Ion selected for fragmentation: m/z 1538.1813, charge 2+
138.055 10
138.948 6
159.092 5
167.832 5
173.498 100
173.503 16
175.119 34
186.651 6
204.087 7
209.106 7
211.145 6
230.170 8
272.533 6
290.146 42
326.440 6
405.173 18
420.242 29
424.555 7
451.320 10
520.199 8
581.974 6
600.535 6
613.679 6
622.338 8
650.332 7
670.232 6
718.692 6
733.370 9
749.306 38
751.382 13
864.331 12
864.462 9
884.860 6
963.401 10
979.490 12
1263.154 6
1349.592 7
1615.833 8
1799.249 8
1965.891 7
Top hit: [TMTpro]-DETTIDDSIMDADSLWVDTQDDDR - 0.99
Modified residues: a TMTpro tag on the N-terminus; Elemental formula: C120[13C]7H196N30[15N]2O54S; Precursor mass error: +0.3 ppm; Intensity explained: 50%; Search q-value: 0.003; Protein's organism: Rattus norvegicus
Ion assignments:
immonium W 159.092
y1 175.119
y2 290.146
y3 405.173
b1 420.242
y4 520.199
a3 622.338
b3 650.332
b4-H2O 733.370
y6 749.306
b4 751.382
y7 864.331
b5 864.462
y8 963.401
b6 979.490
y11 1349.592

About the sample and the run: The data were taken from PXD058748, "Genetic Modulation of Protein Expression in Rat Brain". Source organism: Rattus norvegicus. Sample details: material: whole brain. Protease: trypsin. Run on Orbitrap Fusion, fragmented with HCD.